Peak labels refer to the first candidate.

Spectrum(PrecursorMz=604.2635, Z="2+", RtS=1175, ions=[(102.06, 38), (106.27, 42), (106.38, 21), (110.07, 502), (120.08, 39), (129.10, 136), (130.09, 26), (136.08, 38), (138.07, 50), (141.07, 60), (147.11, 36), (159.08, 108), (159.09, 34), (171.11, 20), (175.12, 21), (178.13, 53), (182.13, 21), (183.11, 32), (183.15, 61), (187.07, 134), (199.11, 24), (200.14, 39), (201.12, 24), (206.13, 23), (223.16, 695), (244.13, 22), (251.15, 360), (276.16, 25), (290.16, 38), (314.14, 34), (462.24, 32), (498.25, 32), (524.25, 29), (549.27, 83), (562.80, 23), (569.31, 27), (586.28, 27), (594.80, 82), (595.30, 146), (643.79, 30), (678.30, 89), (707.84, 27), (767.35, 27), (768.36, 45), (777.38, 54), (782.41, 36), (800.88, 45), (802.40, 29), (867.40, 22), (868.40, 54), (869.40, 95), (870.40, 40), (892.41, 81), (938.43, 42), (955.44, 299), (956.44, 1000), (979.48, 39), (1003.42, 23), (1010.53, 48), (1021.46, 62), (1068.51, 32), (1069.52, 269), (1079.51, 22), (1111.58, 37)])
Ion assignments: immonium E (102.06), y1-H2O+ (129.10), y1-NH3+ (130.09), y1+ (147.11), a2+ (159.08), immonium W (159.09), b2+ (187.07), y2+ (276.16), y3+ (462.24), y4+ (549.27), y5+ (678.30), y6+ (777.38), y7+ (892.41), y8+ (1021.46)
Leading candidate: GEEDVESWEK
Estimated confidence: 90%
Formula: C51H74N12O22 | Monoisotopic mass: 1206.5041 Da | Share of listed intensity explained: 16% | Bond coverage: 8 of 9 | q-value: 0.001 | Source protein: DNA helicase HerA, contains HAS-barrel and ATPase domains (SAMN02745219_03189, A0A1M6LMF1) | Residues: 207-216 | Specificity: one end was not made by the enzyme

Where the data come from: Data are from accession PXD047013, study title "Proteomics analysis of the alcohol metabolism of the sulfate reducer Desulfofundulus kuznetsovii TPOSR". The biological material was derived from Desulfofundulus sp. TPOSR. Recorded for this sample: strain: TPOSR (DSM 110707); genome: GCF_011393055.1; material: cells; time: mid-exponential phase. For digestion, trypsin was used. Instrument and fragmentation method: Orbitrap Exploris 480, HCD.